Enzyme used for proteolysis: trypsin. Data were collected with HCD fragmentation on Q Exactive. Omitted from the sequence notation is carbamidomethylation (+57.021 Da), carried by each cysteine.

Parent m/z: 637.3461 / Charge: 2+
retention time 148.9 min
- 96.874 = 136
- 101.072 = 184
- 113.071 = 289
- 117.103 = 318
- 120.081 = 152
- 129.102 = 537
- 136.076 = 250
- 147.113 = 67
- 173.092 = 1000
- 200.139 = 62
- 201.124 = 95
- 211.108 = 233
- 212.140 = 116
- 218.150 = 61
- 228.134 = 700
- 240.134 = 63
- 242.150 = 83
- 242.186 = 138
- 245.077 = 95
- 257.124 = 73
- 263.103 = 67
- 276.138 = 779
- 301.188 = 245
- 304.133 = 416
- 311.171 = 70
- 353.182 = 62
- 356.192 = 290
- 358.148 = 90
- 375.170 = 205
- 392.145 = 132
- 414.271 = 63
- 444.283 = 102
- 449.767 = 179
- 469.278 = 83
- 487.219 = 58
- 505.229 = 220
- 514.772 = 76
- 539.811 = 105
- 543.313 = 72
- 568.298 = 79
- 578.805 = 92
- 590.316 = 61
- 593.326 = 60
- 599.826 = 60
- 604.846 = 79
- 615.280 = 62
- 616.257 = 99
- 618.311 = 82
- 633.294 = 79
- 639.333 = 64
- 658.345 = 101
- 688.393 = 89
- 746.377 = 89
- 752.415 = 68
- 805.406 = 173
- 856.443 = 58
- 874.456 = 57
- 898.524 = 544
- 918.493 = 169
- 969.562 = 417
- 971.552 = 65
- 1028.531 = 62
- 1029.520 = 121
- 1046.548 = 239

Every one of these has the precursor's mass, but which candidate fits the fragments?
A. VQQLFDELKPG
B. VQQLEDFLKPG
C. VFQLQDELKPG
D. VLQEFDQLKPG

Option A. How many b and y ions match? 12 for A, 10 for B, 6 for C and 4 for D.

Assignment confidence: 0.99
Peak assignments:
101.072,immonium Q
120.081,immonium F
173.092,y2
200.139,a2
211.108,b2-NH3
228.134,b2
301.188,y3
356.192,b3
392.145,int(FDE)
414.271,y4
469.278,b4
505.229,int(LFDE)
514.772,y9-H2O(2+)
543.313,y5
578.805,y10-H2O(2+)
599.826,b10(2+)
658.345,y6
805.406,y7
918.493,y8
1028.531,y9-H2O
1029.520,y9-NH3
1046.548,y9